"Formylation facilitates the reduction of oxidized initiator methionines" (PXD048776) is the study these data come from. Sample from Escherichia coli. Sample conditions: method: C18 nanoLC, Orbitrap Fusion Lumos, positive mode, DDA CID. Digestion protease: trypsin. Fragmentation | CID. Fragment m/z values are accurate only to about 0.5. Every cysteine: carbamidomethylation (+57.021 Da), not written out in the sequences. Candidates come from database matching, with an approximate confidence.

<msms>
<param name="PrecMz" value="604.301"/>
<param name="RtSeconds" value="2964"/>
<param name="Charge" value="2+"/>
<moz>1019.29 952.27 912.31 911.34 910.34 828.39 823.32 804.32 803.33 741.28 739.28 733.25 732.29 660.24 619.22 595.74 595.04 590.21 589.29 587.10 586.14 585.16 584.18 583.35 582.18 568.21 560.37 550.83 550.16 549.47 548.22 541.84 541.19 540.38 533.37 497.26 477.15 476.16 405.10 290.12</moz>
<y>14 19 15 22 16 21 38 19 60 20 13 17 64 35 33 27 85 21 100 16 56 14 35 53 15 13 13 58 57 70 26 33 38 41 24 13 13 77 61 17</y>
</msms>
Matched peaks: y2 at 290.12, y3 at 405.10, y4 at 476.16, y5 at 589.29, y6 at 660.24, y7 at 823.32, y8 at 952.27, y9++ at 533.37, b5 at 548.22, b6 at 619.22, b7 at 732.29, b8 at 803.33, p-H2O++ at 595.04, y4 iso1 at 477.15, y5 iso1 at 590.21, b7 iso1 at 733.25, b8 iso1 at 804.32
Candidate peptides:
#1 AAIEYAIAN(+0.98)DR 98%
Elemental formula: C52H82N14O19 | Matched intensity: 51% | Backbone bonds with an ion: 8 of 10 | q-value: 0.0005 | Protein match: Isocitrate dehydrogenase [NADP] (icd, P08200) | Species: Escherichia coli | Observed mass: 1206.587 Da